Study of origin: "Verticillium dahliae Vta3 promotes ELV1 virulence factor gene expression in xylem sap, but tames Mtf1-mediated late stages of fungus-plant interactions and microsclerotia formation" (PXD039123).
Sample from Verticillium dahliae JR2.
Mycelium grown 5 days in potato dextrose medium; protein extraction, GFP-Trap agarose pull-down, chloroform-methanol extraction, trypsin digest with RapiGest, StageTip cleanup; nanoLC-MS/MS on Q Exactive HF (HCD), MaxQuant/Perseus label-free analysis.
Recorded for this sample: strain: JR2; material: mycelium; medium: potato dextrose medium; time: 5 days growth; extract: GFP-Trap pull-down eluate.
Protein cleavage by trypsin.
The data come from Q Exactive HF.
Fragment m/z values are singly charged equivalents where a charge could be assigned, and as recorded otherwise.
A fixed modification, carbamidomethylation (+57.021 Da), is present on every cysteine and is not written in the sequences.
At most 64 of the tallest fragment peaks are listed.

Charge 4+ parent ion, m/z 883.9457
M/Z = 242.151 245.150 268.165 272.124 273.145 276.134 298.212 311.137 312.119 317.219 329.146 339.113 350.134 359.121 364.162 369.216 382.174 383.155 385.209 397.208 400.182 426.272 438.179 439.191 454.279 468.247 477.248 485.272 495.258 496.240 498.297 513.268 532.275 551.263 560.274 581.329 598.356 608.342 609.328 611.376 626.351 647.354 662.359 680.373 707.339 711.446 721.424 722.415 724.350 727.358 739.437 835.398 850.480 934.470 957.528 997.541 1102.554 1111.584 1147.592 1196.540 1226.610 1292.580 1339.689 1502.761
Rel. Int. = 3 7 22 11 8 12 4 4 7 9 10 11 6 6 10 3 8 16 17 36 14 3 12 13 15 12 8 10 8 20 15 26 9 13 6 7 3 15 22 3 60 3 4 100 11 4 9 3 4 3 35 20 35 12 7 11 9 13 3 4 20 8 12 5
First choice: QAEAILIPLGEYFQVQDDYLDNFGLPEHIGK (confidence 0.99)
PTMs: none
Formula: C163H242N38O50
Precursor mass error: -0.7 ppm
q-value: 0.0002
Neutral mass: 3531.754 Da
Order not fixed by the main ion series: Q1-E3, P8-L9, G10-D18, G24-L25, P26-E27, I29-K31
Peak labels:
317.219  y3
454.279  y4
680.373  y6
850.480  y8
997.541  y9
1111.584  y10
1226.610  y11
1339.689  y12
1502.761  y13
1292.580  y22²⁺
329.146  b3
400.182  b4
513.268  b5
626.351  b6
739.437  b7
662.359  y6-H2O
311.137  b3-H2O
312.119  b3-NH3
382.174  b4-H2O
383.155  b4-NH3
495.258  b5-H2O
496.240  b5-NH3
608.342  b6-H2O
609.328  b6-NH3
721.424  b7-H2O
722.415  b7-NH3
485.272  a5
598.356  a6
268.165  int. PLG
272.124  int. AEA
276.134  int. FQ
298.212  int. AIL
350.134  int. GEY
359.121  int. QDD
364.162  int. PEH
385.209  int. AEAI
397.208  int. PLGE
477.248  int. LPEH
560.274  int. PLGEY
707.339  int. PLGEYF